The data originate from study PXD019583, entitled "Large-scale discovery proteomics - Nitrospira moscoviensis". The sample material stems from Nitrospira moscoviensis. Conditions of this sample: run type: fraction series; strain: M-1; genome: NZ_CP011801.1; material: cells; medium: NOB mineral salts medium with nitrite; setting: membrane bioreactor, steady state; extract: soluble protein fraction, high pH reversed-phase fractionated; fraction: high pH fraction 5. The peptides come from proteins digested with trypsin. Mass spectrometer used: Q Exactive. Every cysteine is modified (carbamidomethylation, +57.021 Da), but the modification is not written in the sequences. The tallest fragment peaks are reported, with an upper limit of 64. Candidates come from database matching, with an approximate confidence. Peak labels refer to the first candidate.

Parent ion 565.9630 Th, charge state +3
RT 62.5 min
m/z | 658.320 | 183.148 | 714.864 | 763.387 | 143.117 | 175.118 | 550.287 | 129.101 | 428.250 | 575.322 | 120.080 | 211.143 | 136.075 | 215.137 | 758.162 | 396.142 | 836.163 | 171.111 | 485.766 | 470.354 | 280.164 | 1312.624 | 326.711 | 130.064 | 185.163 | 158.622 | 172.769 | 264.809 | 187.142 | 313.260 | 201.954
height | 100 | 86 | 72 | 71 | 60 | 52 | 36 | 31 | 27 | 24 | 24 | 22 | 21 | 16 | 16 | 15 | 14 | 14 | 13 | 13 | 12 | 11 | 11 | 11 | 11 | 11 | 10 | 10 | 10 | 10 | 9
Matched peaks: 143.117 a2, 171.111 b2, 175.118 y1, 183.148 int. IP-CO, 187.142 int. LT-CO, 211.143 int. IP, 215.137 int. LT, 428.250 y7++, 485.766 y8++, 550.287 y9++, 658.320 y11++, 714.864 y12++, 763.387 y13++
Hits:
  GIPLTDEDRGPWLAR	confident
Calculated monoisotopic mass: 1694.8740 Da
Protein match: Gluconokinase (gntK, A0A0K2GHR6)
Protein positions: 46-60
Measured neutral mass: 1694.867 Da